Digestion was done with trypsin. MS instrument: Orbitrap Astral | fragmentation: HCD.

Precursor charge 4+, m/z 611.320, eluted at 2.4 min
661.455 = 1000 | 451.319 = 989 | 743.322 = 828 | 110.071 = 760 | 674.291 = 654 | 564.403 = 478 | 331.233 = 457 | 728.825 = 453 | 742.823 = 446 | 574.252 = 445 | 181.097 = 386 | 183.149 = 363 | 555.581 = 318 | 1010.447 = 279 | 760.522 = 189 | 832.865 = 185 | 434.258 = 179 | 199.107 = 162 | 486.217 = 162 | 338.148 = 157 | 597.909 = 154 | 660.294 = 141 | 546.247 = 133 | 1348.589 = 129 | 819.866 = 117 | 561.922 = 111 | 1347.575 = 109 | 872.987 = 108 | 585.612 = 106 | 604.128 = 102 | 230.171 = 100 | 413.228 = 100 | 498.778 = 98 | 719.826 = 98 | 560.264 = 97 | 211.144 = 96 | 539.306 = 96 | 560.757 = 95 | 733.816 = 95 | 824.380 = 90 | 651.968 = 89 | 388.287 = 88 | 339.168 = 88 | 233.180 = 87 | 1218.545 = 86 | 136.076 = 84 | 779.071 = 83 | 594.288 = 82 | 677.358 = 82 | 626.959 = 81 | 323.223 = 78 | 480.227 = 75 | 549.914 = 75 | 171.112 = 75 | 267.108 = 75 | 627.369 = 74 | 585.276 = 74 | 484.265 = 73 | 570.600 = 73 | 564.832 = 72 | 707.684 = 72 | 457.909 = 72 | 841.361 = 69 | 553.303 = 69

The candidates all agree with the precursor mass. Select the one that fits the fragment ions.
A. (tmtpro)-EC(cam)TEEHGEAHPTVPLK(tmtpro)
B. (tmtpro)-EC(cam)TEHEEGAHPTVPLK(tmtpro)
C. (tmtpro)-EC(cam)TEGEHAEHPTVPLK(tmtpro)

C fits best. The b and y ion matches total 13 for A, 12 for B and 15 for C.

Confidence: 99%
What each peak is: y3 at 661.46, y1 at 451.32, imm(H) at 110.07, b9^2+ at 674.29, y2 at 564.40, y3^2+ at 331.23, b10^2+ at 742.82, b7^2+ at 574.25, int PT-18 at 181.10, int PL-28 at 183.15, b6 at 1010.45, y4 at 760.52, b12-18^2+ at 832.87, b1 at 434.26, int PT at 199.11, int EHA at 338.15, b9 iso1 at 1348.59, b9 at 1347.58, int PL at 211.14, b10-18^2+ at 733.82, b4 at 824.38, b8 at 1218.55, b2 at 594.29, b14^3+ at 626.96, int PT-28 at 171.11, int EH at 267.11